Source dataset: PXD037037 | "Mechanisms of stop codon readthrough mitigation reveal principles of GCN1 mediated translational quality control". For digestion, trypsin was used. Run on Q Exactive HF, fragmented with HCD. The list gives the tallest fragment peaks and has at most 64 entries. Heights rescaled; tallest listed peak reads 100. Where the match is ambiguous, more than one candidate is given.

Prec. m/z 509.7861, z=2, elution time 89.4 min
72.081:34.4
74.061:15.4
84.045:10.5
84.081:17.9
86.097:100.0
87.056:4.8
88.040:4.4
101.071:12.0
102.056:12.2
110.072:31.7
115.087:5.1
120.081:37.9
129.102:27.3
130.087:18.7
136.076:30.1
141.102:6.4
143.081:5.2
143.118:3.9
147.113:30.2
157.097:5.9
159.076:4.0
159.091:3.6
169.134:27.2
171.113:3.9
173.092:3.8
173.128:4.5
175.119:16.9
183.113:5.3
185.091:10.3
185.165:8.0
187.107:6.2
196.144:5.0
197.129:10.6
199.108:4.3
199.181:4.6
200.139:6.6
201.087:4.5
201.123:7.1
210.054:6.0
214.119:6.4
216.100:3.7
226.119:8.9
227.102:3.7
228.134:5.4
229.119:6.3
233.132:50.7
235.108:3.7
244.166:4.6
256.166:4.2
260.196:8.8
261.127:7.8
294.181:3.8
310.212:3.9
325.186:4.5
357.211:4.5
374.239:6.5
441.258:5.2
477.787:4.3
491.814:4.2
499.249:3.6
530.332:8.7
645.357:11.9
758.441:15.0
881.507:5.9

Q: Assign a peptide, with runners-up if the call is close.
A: M(ox)ILN(deam)GVNLK - 99%

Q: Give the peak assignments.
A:
72.081: Imm-V
84.081: Imm-K-NH3
86.097: Imm-L/I
87.056: Imm-N
129.102: y1-H2O
130.087: y1-NH3
147.113: y1
197.129: b2-CH4SO
233.132: a2
260.196: y2
261.127: b2
310.212: b3-CH4SO
357.211: y3-NH3
374.239: y3
477.787: precursor-CH4SO++
530.332: y5
645.357: y6
758.441: y7

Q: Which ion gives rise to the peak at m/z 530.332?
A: m/z 530.332 is due to y5, that is, the last 5 residues (GVNLK), charge 1+.

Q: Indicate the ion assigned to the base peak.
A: What appears at m/z 86.097 is Imm-L/I, namely the immonium ion of leucine or isoleucine.